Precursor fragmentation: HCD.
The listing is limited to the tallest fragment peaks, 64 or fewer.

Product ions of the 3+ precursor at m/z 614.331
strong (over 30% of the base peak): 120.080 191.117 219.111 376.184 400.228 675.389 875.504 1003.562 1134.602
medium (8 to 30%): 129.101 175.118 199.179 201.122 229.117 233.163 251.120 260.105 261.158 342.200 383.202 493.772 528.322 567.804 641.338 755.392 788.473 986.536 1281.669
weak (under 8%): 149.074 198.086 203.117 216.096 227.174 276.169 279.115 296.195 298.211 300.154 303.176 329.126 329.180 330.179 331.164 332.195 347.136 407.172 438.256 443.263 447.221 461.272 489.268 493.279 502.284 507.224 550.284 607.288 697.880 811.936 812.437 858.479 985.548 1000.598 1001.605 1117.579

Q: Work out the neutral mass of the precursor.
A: Mass (neutral) 1839.971 Da, computed as (m/z − 1.00728) × 3.

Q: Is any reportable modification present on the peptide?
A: No, nothing to report.

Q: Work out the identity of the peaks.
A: y1 at 175.12, y3 at 303.18, y4 at 400.23, y5 at 528.32, y6 at 675.39, y7 at 788.47, y8 at 875.50, y8(2+) at 438.26, y9 at 1003.56, y9(2+) at 502.28, y10 at 1134.60, y10(2+) at 567.80, y11 at 1281.67, y11(2+) at 641.34, y12(2+) at 697.88, y13(2+) at 755.39, y14(2+) at 811.94, b2 at 219.11, b3 at 332.20, b4 at 447.22, y4-NH3 at 383.20, y8-NH3 at 858.48, y9-H2O at 985.55, y9-NH3 at 986.54, y9-H2O(2+) at 493.28, y9-NH3(2+) at 493.77, y10-NH3 at 1117.58, a2 at 191.12, int QS-H2O at 198.09, int SL at 201.12, int QS at 216.10, int LD at 229.12, int FL-CO at 233.16, int FM-CO at 251.12, int MQ at 260.11, int FL at 261.16, int FK at 276.17, int FM at 279.12, int MQS-H2O at 329.13, int QSL at 329.18, int LDL at 342.20, int MQS at 347.14, int FLD at 376.18, int FMQ at 407.17, int FLDL at 489.27, int DLFM at 507.22, imm F at 120.08, y14(2+) isotope at 812.44

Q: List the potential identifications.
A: AFLDLFMQSLFKPGAR
Assignment confidence: confident

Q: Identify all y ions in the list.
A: y1, y3, y4, y5, y6, y7, y8, y9, y10, y11, y12, y13 and y14.

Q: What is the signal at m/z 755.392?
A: The m/z 755.392 peak is y13(2+), meaning the last 13 residues (DLFMQSLFKPGAR), charge 2+.

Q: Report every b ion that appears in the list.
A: b2, b3 and b4.

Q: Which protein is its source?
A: Negative elongation factor C/D (NELFCD, Q8IXH7), residues 332 to 347.